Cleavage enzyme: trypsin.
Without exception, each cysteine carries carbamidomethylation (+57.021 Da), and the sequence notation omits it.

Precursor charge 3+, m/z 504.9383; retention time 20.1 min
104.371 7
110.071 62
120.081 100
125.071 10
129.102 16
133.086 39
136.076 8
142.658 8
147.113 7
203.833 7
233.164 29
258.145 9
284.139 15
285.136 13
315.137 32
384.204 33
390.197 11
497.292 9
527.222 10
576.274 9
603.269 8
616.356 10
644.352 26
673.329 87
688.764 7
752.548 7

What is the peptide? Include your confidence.
IFVHFPVPWNEK (very high)

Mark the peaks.
y1 +K (147.113); y3 +NE (390.197); y4 +W (576.274); y5 +P (673.329); b4 (497.292); b5 +F (644.352); y1-H2O (129.102); y2-H2O (258.145); a2 (233.164); a5 (616.356); int. PW (284.139); int. HF (285.136); int. FVH (384.204); int. PWNE (527.222); immonium H (110.071); immonium F (120.081)